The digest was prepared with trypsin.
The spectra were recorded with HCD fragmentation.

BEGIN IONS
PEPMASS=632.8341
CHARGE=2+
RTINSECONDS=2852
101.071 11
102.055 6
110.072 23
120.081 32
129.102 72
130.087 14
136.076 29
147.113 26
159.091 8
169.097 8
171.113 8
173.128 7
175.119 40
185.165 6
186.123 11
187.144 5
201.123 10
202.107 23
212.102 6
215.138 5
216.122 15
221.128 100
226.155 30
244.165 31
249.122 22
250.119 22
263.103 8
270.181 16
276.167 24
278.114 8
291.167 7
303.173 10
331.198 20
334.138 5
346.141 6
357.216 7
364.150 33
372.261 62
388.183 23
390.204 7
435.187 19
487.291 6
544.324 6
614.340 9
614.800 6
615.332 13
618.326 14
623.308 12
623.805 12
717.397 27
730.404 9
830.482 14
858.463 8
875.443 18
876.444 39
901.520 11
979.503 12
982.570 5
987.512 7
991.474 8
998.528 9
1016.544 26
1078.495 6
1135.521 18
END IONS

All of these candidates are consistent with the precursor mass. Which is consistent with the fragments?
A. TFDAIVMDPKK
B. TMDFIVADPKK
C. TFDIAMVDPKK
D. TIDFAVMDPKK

The answer is A, TFDAIVMDPKK. The counts of b and y ions that match are 11 for A, 3 for B, 8 for C and 6 for D.

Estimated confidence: 99%
Ions assigned: 147.113 -> y1+, 372.261 -> y3+, 487.291 -> y4+, 618.326 -> y5+, 717.397 -> y6+, 830.482 -> y7+, 901.520 -> y8+, 1016.544 -> y9+, 249.122 -> b2+, 364.150 -> b3+, 435.187 -> b4+, 129.102 -> y1-H2O+, 130.087 -> y1-NH3+, 998.528 -> y9-H2O+, 346.141 -> b3-H2O+, 221.128 -> a2+, 334.138 -> int(FDA), 120.081 -> imm F